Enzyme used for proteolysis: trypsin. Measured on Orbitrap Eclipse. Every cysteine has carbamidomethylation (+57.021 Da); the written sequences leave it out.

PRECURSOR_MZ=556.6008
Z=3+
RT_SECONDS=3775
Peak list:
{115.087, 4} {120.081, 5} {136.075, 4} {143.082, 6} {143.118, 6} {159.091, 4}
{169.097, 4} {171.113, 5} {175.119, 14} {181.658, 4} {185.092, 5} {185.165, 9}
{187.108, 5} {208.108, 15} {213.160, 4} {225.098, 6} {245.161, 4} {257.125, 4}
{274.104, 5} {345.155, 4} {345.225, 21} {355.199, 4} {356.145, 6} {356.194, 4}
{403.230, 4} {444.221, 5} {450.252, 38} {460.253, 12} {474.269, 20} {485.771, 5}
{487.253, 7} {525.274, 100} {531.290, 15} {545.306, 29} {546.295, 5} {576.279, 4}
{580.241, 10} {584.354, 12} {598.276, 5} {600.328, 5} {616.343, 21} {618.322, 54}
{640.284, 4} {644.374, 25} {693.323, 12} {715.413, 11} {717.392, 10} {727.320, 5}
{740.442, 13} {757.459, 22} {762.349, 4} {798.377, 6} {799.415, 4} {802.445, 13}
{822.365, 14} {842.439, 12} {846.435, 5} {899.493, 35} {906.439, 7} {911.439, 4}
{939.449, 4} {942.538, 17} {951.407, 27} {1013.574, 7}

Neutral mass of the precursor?
Using (m/z − 1.00728) × 3, the mass is 1666.781 Da.

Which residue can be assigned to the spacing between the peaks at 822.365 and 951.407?
The separation is 129.042, consistent with glutamate (E) at residue mass 129.043.

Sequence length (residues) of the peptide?
15 amino acid residues.

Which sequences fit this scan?
SHPEELEEVSADGLR
Chance of being right: 99%

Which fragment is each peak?
175.119 -> y1, 225.098 -> b2, 274.104 -> internal SAD, 345.225 -> y3, 356.145 -> internal PEE, 460.253 -> y4, 531.290 -> y5, 580.241 -> b5, 598.276 -> internal PEELE, 618.322 -> y6, 693.323 -> b6, 717.392 -> y7, 727.320 -> internal PEELEE, 822.365 -> b7, 846.435 -> y8, 951.407 -> b8
Probably mixed in: AAAPSVAAALDR (2+), giving 143.082 -> b2, 403.230 -> y3, 474.269 -> y4, 545.306 -> y5, 616.343 -> y6, 715.413 -> y7, 802.445 -> y8, 899.493 -> y9